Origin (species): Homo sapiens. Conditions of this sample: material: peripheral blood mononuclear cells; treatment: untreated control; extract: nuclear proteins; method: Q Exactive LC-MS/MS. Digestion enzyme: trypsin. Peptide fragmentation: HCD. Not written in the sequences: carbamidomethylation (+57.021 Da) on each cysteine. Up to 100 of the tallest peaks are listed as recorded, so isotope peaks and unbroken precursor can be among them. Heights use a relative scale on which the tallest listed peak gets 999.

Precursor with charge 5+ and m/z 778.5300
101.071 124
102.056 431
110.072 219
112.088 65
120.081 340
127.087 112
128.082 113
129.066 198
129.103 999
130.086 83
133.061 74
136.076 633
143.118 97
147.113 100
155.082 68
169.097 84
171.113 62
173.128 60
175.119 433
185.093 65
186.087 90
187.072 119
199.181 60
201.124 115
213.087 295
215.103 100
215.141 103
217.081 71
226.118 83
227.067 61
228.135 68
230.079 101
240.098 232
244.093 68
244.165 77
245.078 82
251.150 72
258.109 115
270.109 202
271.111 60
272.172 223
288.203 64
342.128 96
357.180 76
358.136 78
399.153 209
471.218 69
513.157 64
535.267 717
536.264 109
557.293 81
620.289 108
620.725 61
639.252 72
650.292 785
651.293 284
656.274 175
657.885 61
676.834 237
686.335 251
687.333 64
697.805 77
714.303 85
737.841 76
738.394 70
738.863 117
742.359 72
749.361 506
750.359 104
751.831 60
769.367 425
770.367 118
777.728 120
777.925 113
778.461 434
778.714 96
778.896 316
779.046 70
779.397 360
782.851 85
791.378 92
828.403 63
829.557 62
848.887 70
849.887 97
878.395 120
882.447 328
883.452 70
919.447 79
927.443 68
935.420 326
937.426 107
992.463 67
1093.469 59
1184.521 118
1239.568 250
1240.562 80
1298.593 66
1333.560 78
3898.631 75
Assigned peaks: 101.071 (Q immonium) | 102.056 (E immonium) | 112.088 (R-NH3 immonium) | 120.081 (F immonium) | 136.076 (Y immonium) | 175.119 (y1) | 226.118 (int AGP) | 230.079 (int DGG) | 270.109 (int GPD) | 271.111 (int GPD 13C) | 288.203 (y2) | 342.128 (int PDE) | 358.136 (int GDGQ) | 399.153 (int GPDE) | 535.267 (y4) | 557.293 (b5) | 650.292 (y5) | 651.293 (y5 13C) | 686.335 (b6) | 687.333 (b6 13C) | 749.361 (y6) | 750.359 (y6 13C) | 782.851 (b13-NH3++) | 791.378 (b13++) | 848.887 (b14++) | 878.395 (y7) | 935.420 (y8) | 1093.469 (b9) | 1333.560 (y12)
Assignment: KVDVDEYDENKFVDEEDGGDGQAGPDEGEVDSCLR as its M+1 isotope
Posterior probability: 60%
Competing matches: KVDVDEYDENKFVDEEDGGDGQ[Deamidated]AGPDEGEVDSCLR, 30%
Source protein: Actin-related protein 2/3 complex subunit 5 (ARPC5, O15511)
Residues: 13-47
Organism: Homo sapiens
Precursor neutral mass: 3887.614 Da (M+1 peak)